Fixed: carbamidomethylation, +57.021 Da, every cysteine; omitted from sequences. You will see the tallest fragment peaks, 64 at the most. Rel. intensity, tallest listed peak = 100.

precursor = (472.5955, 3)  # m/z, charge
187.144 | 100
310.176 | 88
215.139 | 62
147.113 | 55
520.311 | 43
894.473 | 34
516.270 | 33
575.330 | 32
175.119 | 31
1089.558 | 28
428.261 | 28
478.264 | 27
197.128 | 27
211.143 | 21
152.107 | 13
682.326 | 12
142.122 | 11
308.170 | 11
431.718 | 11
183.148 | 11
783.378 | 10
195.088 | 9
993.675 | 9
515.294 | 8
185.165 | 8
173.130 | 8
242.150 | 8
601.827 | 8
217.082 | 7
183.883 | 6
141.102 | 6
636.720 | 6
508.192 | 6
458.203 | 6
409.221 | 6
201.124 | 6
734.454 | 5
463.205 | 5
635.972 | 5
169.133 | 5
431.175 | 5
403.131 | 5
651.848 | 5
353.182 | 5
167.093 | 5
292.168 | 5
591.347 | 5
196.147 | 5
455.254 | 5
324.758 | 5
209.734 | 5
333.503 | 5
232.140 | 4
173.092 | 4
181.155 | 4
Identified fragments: 147.113 [y1 +K]; 310.176 [y2 +Y]; 520.311 [y4 +PI]; 734.454 [y6 +TL]; 894.473 [y7 +C]; 516.270 [y8^2 +H]; 651.848 [y11^2 +TLG]; 215.139 [b2 +LT]; 682.326 [b6]; 783.378 [b7 +T]; 197.128 [b2-H2O]; 187.144 [a2]; 167.093 [internal GH-CO]; 183.148 [internal LP-CO]; 195.088 [internal GH]; 211.143 [internal LP]; 308.170 [internal LGH]; 409.221 [internal TLGH]
Proposed sequence: LTLGHCTLPIYK
How sure: 0.99
PTMs: only the fixed ones; Formula: C65H106N16O17S; Precursor error: +0.3 ppm; Share of listed intensity explained: 61%; Bond coverage: 9 of 11; Protein match: DnaJ homolog subfamily C member 2 (dnj-11, Q94216); Protein positions: 36-47; Taxon: Caenorhabditis elegans; Precursor neutral mass: 1414.765 Da; Residues whose order the peaks leave open: L3-G4, P9-I10

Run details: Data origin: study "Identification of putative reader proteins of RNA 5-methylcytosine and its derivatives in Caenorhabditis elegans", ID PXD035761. The sample comes from Caenorhabditis elegans. Sample details: material: whole worm lysate, RNA bait pulldown; time: gravid adult; medium: NGM plates with E. coli HB101. For digestion, trypsin was used. Instrument: Q Exactive. Charge deconvolution was applied to those fragments whose charge was readable.